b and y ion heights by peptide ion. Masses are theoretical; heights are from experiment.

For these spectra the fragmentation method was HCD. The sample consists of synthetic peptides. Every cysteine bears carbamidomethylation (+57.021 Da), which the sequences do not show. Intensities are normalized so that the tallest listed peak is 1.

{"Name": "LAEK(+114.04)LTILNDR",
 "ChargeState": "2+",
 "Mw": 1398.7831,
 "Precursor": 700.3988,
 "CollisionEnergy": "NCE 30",
 "moz": [175.119,185.128,290.146,314.171,404.189,442.266,517.273,543.817,556.309,608.338,630.357,643.857,669.393,731.405,770.441,844.489,883.525,996.609,1086.627,1215.669,1286.706],
 "ab": [0.12,0.18,0.06,0.05,0.22,0.02,0.45,0.17,0.25,0.17,0.32,0.22,0.21,1.00,0.08,0.88,0.08,0.03,0.20,0.13,0.03],
 "ion": ["y1","b2","y2","b3","y3","b7^2+","y4","y8^2+","b4","y9^2+","y5","y10^2+","b5","y6","b6","y7","b7","b8","y8","y9","y10"]}

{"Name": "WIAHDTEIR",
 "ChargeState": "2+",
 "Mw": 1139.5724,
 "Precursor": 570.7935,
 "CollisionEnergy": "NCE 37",
 "moz": [175.119,288.203,300.171,371.208,385.693,417.246,421.212,477.754,518.293,623.294,633.320,770.379,841.416,853.384,954.500],
 "ab": [0.27,0.58,0.12,0.02,0.53,0.03,0.25,0.07,0.50,0.02,0.58,0.35,1.00,0.01,0.13],
 "ion": ["y1","y2","b2","b3","y6^2+","y3","y7^2+","y8^2+","y4","b5","y5","y6","y7","b7","y8"]}

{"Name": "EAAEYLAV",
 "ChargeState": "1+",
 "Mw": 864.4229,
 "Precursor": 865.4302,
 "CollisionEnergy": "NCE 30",
 "moz": [189.123,201.087,272.124,401.167,465.271,564.230,677.314,748.351],
 "ab": [0.10,1.00,0.78,0.76,0.47,0.52,0.29,0.19],
 "ion": ["y2","b2","b3","b4","y4","b5","b6","b7"]}

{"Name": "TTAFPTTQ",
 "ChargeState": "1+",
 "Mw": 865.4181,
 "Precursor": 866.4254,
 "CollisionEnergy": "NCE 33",
 "moz": [147.076,203.103,248.124,274.140,349.172,421.208,446.225,593.293],
 "ab": [0.13,0.03,0.40,0.13,0.08,0.05,1.00,0.13],
 "ion": ["y1","b2","y2","b3","y3","b4","y4","y5"]}

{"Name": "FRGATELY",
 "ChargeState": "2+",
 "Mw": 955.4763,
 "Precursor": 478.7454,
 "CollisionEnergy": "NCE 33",
 "moz": [182.081,295.165,304.177,432.235,533.283,662.326,775.410],
 "ab": [0.48,0.06,0.03,0.02,0.07,1.00,0.25],
 "ion": ["y1","y2","b2","b4","b5","b6","b7"]}

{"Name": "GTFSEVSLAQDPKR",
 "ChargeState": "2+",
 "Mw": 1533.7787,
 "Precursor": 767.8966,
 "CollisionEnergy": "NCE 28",
 "moz": [159.076,175.119,306.145,393.177,400.267,507.291,515.294,522.219,571.812,615.328,621.288,643.352,688.862,708.320,714.389,739.386,821.404,827.473,892.441,914.505,1013.574,1135.527,1142.616,1229.648,1376.717],
 "ab": [0.02,0.12,0.05,0.07,0.60,0.05,0.14,0.12,0.05,0.19,0.10,0.24,0.26,0.05,0.55,0.02,0.02,0.26,0.05,1.00,0.45,0.05,0.14,0.17,0.02],
 "ion": ["b2","y1","b3","b4","y3","y9^2+","y4","b5","y10^2+","y11^2+","b6","y5","y12^2+","b7","y6","y13^2+","b8","y7","b9","y8","y9","b11","y10","y11","y12"]}

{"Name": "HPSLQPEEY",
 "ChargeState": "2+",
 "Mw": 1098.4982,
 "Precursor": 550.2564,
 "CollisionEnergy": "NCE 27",
 "moz": [182.081,235.119,282.150,311.124,330.677,395.198,435.235,459.719,537.219,563.294,660.346,789.389,918.432],
 "ab": [0.42,0.14,0.05,0.09,0.05,0.06,0.05,0.05,0.41,1.00,0.02,0.38,0.46],
 "ion": ["y1","b2","b5^2+","y2","b6^2+","b7^2+","b4","b8^2+","y4","b5","b6","b7","b8"]}